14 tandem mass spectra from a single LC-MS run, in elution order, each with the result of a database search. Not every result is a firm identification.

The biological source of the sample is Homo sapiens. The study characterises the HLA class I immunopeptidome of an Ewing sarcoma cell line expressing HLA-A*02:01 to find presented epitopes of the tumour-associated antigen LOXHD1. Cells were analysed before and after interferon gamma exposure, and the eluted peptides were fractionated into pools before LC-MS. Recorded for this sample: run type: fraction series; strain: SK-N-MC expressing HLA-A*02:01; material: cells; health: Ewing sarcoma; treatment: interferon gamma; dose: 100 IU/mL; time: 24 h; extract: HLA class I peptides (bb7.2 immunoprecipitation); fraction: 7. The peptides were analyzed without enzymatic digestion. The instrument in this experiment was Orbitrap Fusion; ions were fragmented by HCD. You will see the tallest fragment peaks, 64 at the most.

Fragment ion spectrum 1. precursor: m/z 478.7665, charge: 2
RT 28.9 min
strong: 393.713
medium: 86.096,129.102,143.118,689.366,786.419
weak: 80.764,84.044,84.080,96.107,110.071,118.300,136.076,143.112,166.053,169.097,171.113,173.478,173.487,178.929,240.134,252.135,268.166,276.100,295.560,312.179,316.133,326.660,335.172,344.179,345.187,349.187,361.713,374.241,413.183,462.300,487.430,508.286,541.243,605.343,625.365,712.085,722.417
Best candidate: no reliable match

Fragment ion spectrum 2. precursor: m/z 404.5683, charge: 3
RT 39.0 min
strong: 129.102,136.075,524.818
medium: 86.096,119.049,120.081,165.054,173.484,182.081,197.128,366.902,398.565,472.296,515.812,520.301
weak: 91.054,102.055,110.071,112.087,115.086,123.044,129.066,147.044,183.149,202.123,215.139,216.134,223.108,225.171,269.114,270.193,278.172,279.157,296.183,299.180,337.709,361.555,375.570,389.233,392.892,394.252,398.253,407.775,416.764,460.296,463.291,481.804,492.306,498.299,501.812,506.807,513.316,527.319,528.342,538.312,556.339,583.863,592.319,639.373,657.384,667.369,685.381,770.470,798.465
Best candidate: TIIISSSLKSY (confidence 0.60); or RLSLRFLGSY (confidence 0.15)
What each peak is (top candidate):
mz,ion
136.075,Imm-Y
86.096,Imm-L/I
472.296,b9^2
398.565,prec-H2O^3
182.081,y1
197.128,b2-H2O
515.812,b10^2
215.139,b2
506.807,b10-H2O^2
269.114,y2
463.291,b9-H2O^2
528.342,b5

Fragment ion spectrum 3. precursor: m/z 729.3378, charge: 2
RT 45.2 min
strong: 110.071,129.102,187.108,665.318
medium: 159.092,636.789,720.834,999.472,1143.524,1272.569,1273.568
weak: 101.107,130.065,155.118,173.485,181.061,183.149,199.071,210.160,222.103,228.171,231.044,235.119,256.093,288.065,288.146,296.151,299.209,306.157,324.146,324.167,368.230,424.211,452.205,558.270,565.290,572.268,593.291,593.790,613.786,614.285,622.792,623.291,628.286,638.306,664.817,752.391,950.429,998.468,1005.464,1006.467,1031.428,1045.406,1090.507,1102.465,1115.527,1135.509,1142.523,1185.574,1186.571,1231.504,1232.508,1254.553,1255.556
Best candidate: not identified

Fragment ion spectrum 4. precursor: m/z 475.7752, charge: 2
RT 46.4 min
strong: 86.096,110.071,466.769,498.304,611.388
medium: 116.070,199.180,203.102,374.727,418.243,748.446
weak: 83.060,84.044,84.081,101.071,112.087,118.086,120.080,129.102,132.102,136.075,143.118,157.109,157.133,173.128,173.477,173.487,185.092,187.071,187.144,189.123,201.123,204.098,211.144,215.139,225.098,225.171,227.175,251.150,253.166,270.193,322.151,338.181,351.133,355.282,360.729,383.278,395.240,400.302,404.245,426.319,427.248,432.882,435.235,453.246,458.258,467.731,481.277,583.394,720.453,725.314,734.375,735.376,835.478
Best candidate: RLIDLHSP (confidence 0.85)
What each peak is:
mz,ion
498.304,b4
110.071,Imm-H
611.388,b5
466.769,prec-H2O^2
86.096,Imm-L/I
418.243,b7^2
116.070,y1
203.102,y2
374.727,b6^2
748.446,b6
199.180,int. LI-CO
251.150,int. LH
481.277,b4-NH3
720.453,a6
225.098,int. HS
227.175,int. LI
835.478,b7
338.181,int. LHS
435.235,y4-H2O
112.087,Imm-R-NH3
453.246,y4
583.394,a5
383.278,b3
185.092,y2-H2O
355.282,a3
322.151,y3-H2O
253.166,b2-NH3
270.193,b2

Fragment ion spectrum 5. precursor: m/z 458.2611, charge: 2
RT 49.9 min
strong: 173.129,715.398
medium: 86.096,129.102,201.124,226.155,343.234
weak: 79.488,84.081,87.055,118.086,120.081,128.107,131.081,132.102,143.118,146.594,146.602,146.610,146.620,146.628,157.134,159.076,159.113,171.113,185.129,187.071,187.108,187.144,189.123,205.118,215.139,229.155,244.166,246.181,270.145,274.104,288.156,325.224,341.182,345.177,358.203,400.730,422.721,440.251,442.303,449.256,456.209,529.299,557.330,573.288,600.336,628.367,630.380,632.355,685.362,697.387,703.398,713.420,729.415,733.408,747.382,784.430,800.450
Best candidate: SLSADVPKV (confidence 0.99)
What each peak is:
mz,ion
173.129,a2
715.398,y7
86.096,Imm-L/I
201.124,b2
343.234,y3
226.155,int. PK
274.104,int. SAD
84.081,Imm-K-NH3
449.256,prec-H2O^2
118.086,y1
159.076,int. SA
246.181,y2
557.330,y5
628.367,y6
131.081,int. SA-CO
288.156,b3
442.303,y4
270.145,b3-H2O
341.182,b4-H2O
358.203,y7^2
573.288,b6
325.224,y3-H2O
187.071,int. AD
697.387,y7-H2O
456.209,b5-H2O
440.251,int. DVPK
229.155,y2-NH3

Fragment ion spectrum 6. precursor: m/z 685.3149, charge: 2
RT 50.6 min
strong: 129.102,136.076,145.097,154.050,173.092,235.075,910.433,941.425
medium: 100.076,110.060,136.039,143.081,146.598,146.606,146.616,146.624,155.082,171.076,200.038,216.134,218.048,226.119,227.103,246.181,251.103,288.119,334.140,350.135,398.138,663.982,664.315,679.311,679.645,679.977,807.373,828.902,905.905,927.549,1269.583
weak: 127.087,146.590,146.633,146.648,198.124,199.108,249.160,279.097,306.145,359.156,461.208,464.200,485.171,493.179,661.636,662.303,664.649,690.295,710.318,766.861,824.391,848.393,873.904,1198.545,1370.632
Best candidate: unidentified

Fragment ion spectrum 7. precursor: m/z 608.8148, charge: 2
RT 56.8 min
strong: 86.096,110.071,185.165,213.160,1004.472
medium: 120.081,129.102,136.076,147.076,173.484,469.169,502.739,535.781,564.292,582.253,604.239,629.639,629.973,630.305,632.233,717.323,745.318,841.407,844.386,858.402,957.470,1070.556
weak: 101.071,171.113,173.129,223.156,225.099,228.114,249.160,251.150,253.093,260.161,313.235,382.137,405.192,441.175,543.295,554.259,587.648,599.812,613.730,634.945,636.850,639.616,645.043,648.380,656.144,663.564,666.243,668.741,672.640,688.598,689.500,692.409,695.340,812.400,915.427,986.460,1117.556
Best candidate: VIYSEDHIIGA (confidence 0.98)
What each peak is:
mz,ion
1004.472,y9
185.165,a2
86.096,Imm-L/I
213.160,b2
110.071,Imm-H
1070.556,b9
136.076,Imm-Y
147.076,y2
841.407,y8
957.470,b8
502.739,y9^2
535.781,b9^2
469.169,int. SEDH
564.292,b10^2
844.386,b7
382.137,int. EDH
253.093,int. DH
260.161,y3
1117.556,y10
986.460,y9-H2O
223.156,int. HI-CO
225.099,int. DH-CO
599.812,prec-H2O^2
251.150,int. HI
171.113,int. IG

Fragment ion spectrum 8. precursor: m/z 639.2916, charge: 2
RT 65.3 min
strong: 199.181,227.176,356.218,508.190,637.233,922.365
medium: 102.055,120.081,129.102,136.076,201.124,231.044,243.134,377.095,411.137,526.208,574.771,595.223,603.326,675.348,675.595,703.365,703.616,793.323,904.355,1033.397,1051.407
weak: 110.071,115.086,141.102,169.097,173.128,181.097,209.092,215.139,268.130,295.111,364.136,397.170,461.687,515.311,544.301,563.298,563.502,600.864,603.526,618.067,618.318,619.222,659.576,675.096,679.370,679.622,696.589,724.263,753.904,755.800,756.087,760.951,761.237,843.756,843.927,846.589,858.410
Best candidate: unidentified

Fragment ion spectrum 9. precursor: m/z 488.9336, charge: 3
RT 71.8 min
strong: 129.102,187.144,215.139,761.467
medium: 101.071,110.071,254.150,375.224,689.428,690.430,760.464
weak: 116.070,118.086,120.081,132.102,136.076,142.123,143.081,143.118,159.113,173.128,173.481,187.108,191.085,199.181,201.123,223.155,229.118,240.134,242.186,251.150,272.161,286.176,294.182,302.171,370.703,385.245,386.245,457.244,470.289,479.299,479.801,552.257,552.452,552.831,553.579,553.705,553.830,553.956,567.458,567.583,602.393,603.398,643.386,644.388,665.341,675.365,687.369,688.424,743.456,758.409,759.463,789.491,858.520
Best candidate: HLWDLLEGKEKP (confidence 0.25)
What each peak is:
mz,ion
110.071,Imm-H
251.150,b2
552.257,b4
223.155,a2
665.341,b5
116.070,y1
675.365,b11^2
187.108,y3^2
687.369,y6

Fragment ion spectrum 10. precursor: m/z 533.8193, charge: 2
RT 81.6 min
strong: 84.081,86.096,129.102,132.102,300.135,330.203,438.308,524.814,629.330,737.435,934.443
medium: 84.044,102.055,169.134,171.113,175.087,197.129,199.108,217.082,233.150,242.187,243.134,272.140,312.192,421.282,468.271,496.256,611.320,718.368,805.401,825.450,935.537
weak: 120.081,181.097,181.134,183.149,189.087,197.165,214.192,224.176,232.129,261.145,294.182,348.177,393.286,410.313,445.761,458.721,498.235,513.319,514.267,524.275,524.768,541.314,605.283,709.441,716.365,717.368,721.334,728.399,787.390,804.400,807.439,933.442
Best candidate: no confident match

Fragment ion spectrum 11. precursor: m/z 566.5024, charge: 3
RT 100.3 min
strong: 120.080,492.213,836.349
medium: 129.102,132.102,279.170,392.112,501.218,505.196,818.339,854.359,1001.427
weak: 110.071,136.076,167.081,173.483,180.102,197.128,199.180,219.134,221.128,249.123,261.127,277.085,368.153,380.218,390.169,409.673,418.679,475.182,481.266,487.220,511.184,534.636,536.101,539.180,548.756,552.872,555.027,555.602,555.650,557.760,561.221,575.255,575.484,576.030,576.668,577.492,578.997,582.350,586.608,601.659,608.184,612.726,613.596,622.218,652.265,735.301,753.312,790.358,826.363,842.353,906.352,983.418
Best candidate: unknown
Several fragments fit a peptide of similar m/z: IM[Oxidation]EDFTTFL [z=2] - y1 132.102, b2 261.127, y2 279.170, y3 380.218, b3 390.169, y4 481.266, b4 505.196, b5 652.265, b6 753.312, b7 854.359, b8 1001.427

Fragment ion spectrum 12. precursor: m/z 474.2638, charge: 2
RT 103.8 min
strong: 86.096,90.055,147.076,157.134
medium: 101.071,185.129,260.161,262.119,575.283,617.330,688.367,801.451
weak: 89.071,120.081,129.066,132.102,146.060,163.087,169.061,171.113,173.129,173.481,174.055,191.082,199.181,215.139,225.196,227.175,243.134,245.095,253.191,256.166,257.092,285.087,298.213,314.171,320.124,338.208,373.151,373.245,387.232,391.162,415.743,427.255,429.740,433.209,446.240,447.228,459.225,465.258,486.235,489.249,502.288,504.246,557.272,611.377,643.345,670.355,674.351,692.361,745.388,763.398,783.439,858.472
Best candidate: TLSVTWIGA (confidence 0.90)
What each peak is:
mz,ion
147.076,y2
86.096,Imm-L/I
90.055,y1
801.451,b7
688.367,b6
260.161,y3
465.258,prec-H2O^2
171.113,int. IG
858.472,b8
783.439,b7-H2O
129.066,y2-H2O
446.240,y4
215.139,b2
502.288,b5
670.355,b6-H2O
Probable co-eluting peptide: AIENFLIQ [z=2] - b2 185.129, b3 314.171, y3 373.245, b5 575.283, y6 763.398

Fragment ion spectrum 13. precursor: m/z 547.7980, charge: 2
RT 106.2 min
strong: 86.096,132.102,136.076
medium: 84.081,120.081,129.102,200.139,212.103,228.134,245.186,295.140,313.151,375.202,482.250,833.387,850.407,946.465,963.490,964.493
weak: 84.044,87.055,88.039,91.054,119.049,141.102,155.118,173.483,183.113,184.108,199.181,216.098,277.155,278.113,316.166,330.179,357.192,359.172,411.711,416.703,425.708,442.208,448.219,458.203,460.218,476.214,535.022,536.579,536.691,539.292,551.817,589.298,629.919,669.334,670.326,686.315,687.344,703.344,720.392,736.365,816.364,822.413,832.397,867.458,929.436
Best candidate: NLFPNTYLI (confidence 0.90)
What each peak is:
mz,ion
86.096,Imm-L/I
136.076,Imm-Y
132.102,y1
850.407,b7
200.139,a2
245.186,y2
120.081,Imm-F
964.493,b8 isotope
313.151,int. PNT
963.490,b8
375.202,b3
295.140,int. PNT-H2O
228.134,b2
212.103,int. PN
946.465,b8-NH3
833.387,b7-NH3
720.392,y6
687.344,b6
589.298,int. PNTYL
867.458,y7
832.397,b7-H2O
476.214,int. PNTY
87.055,a1
216.098,int. NT
669.334,b6-H2O
822.413,a7
184.108,int. PN-CO
357.192,b3-H2O
277.155,int. YL
460.218,int. FPNT
359.172,int. FPN

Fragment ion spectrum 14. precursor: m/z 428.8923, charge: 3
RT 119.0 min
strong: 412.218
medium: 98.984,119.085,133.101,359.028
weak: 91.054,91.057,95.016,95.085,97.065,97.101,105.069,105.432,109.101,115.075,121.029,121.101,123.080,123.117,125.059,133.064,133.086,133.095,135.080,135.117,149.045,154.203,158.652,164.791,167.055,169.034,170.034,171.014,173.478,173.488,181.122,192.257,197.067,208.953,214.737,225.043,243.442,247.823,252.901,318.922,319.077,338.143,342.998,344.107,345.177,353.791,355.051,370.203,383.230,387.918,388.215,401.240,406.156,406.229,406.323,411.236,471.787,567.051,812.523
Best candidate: no reliable match